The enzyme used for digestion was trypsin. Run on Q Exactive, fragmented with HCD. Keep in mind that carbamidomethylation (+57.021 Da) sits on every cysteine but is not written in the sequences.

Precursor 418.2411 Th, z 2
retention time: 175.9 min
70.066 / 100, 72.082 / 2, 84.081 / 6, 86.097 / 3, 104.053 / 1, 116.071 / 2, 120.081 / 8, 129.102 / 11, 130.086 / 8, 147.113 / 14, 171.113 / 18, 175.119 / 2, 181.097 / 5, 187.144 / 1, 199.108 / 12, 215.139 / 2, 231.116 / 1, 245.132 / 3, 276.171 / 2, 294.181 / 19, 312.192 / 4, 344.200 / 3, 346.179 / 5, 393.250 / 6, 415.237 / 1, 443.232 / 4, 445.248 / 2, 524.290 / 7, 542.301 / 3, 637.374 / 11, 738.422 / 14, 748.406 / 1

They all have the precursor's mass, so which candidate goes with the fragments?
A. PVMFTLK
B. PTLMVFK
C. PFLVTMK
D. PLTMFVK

The answer is PTLMVFK, option B.

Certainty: very strong, 99%
Assignments:
- y1, 147.113
- y2, 294.181
- y3, 393.250
- y4, 524.290
- y5, 637.374
- y6, 738.422
- b2, 199.108
- b3, 312.192
- b4, 443.232
- b5, 542.301
- y1-H2O, 129.102
- y1-NH3, 130.086
- y2-H2O, 276.171
- b2-H2O, 181.097
- a2, 171.113
- a4, 415.237
- internal TL-CO, 187.144
- internal TL, 215.139
- internal MV, 231.116
- internal LM, 245.132
- internal LMV, 344.200
- internal TLM, 346.179
- internal TLMV, 445.248
- Imm-P, 70.066
- Imm-V, 72.082
- Imm-K-NH3, 84.081
- Imm-L/I, 86.097
- Imm-M, 104.053
- Imm-F, 120.081